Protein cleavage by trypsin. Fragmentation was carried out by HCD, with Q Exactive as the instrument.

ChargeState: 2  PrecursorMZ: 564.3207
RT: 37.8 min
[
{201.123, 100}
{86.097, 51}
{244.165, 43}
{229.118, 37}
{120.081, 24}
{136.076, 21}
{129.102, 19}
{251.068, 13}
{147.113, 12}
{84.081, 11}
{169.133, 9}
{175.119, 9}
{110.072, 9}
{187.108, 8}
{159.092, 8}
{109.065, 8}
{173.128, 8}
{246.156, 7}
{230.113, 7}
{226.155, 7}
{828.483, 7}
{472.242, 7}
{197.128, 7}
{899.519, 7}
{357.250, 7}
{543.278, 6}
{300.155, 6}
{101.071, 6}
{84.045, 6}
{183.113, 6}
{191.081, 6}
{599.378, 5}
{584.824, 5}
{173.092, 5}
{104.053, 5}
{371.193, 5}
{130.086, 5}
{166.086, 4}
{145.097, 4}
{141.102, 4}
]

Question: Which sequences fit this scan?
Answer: DLATQLEIPK, high

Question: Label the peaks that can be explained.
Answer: {"201.123": "a2", "86.097": "L/I immonium", "244.165": "y2", "229.118": "b2", "129.102": "y1-H2O", "147.113": "y1", "84.081": "K-NH3 immonium", "230.113": "TQ internal", "226.155": "y2-H2O", "828.483": "y7", "472.242": "TQLE internal", "899.519": "y8", "357.250": "y3", "300.155": "b3", "101.071": "Q immonium", "84.045": "E-H2O immonium", "599.378": "y5", "173.092": "AT internal", "371.193": "QLE internal", "130.086": "y1-NH3", "145.097": "AT-CO internal"}

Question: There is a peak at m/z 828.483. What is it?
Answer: m/z: 828.483 | Ion: y7 | Description: the last 7 residues (TQLEIPK), charge 1+

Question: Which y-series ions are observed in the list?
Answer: y1, y2, y3, y5, y7 and y8.